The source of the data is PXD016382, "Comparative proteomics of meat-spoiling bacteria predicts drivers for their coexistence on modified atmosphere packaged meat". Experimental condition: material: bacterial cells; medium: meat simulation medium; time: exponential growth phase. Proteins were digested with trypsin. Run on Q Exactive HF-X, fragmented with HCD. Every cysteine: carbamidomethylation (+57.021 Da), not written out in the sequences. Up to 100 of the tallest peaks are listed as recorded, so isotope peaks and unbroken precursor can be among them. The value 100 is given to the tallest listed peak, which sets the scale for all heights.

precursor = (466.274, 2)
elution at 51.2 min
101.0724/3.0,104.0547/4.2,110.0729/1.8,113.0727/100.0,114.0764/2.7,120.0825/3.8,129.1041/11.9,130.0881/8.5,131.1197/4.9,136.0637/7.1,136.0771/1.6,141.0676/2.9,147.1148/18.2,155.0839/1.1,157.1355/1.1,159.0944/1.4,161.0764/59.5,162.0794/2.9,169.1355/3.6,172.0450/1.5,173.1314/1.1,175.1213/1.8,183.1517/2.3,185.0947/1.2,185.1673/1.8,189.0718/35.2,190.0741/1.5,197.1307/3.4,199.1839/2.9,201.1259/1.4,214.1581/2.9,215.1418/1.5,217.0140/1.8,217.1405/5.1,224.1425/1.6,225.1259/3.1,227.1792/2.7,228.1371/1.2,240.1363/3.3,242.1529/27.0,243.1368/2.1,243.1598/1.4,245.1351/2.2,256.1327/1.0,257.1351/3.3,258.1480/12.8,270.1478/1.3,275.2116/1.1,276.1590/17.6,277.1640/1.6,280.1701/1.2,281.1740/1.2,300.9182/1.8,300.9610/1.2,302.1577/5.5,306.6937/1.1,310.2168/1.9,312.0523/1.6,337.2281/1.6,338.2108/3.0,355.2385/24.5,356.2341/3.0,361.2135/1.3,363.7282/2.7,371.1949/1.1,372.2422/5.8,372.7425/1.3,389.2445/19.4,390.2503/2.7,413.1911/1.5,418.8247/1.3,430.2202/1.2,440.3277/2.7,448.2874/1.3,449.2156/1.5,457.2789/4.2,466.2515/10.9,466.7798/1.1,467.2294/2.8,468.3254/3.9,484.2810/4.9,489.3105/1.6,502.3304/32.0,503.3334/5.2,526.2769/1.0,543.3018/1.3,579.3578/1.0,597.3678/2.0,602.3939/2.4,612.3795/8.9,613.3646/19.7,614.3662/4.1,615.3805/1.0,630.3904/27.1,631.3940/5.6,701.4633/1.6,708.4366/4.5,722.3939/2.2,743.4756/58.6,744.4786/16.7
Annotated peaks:
147.1148 → y1+
276.1590 → y2+
389.2445 → y3+
502.3304 → y4+
630.3904 → y5+
743.4756 → y6+
372.2422 → y6++
189.0718 → b2+
302.1577 → b3+
430.2202 → b4+
543.3018 → b5+
129.1041 → y1-H2O+
130.0881 → y1-NH3+
258.1480 → y2-H2O+
612.3795 → y5-H2O+
613.3646 → y5-NH3+
306.6937 → y5-H2O++
363.7282 → y6-NH3++
413.1911 → b4-NH3+
526.2769 → b5-NH3+
161.0764 → a2+
199.1839 → int(LI-CO)
214.1581 → int(LQ-CO)
215.1418 → int(IE-CO)
217.1405 → int(ML-CO)
225.1259 → int(IE-H2O)
227.1792 → int(LI)
242.1529 → int(LQ)
243.1368 → int(IE)
245.1351 → int(ML)
355.2385 → int(LQL)
468.3254 → int(LQLI)
484.2810 → int(QLIE)
101.0724 → immonium Q
104.0547 → immonium M
162.0794 → a2+ iso1
190.0741 → b2+ iso1
277.1640 → y2+ iso1
372.7425 → y6++ iso1
390.2503 → y3+ iso1
503.3334 → y4+ iso1
614.3662 → y5-NH3+ iso1
631.3940 → y5+ iso1
744.4786 → y6+ iso1
Putative peptide: GMLQLIEK
Chance of being right: 99%
Mods: none | Intensity explained: 68% | Bonds covered: 6 of 7 | Organism: Carnobacterium maltaromaticum | Precursor neutral mass: 930.533 Da